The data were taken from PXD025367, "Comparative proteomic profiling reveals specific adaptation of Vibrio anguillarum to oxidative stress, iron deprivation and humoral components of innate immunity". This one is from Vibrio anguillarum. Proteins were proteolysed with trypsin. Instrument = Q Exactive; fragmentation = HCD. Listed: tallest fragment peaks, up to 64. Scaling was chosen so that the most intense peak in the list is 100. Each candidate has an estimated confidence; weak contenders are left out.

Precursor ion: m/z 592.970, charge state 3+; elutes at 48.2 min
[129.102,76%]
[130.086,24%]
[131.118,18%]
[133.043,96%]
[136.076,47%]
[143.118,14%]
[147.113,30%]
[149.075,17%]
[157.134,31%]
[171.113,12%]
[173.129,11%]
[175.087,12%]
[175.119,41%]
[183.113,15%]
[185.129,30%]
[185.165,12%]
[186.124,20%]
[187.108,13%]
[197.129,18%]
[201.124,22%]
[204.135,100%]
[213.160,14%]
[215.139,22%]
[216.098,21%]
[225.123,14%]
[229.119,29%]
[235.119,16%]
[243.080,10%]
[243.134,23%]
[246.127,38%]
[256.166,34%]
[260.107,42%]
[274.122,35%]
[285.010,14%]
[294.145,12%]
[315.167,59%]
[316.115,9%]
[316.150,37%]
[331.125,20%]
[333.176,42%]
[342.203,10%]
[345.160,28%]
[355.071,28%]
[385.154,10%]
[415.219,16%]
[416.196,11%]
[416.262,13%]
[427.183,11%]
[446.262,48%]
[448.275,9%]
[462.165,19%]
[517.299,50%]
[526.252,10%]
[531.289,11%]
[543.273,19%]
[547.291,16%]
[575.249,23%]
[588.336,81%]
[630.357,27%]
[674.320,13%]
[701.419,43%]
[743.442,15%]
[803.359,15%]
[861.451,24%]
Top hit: MQSDLVELC(cam)LAALEGK (firm)
PTMs: carbamidomethylation on C9
Cleavages seen: 13 of 15
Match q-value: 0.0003
From protein: Phosphoribosylamine--glycine ligase (purD, A0AAW4ART4)
Protein positions: 303-318
Protein's organism: Vibrio anguillarum
Order not fixed by the main ion series: M1-Q2, S3-D4
Fragment annotation: y1 +K at 147.11, y2 +G at 204.14, y3 +E at 333.18, y4 +L at 446.26, y5 +A at 517.30, y6 +A at 588.34, y7 +L at 701.42, y8 +C(cam) at 861.45, b2 +MQ at 260.11, b4 +SD at 462.17, b5 +L at 575.25, b6 +V at 674.32, b7 +E at 803.36, y1-H2O at 129.10, y1-NH3 at 130.09, y2-H2O at 186.12, y2-NH3 at 187.11, y3-H2O at 315.17, y3-NH3 at 316.15, b2-NH3 at 243.08, LA-CO internal at 157.13, LA internal at 185.13, LV-CO internal at 185.17, DL-CO internal at 201.12, LV internal at 213.16, EL-CO internal at 215.14, QS internal at 216.10, EL-H2O internal at 225.12, DL internal at 229.12, EL internal at 243.13, LC(cam)-CO internal at 246.13, LAA internal at 256.17, LC(cam) internal at 274.12, QSD internal at 331.13, LVE internal at 342.20, C(cam)LA internal at 345.16, SDLV internal at 415.22, C(cam)LAA internal at 416.20, immonium C(cam) at 133.04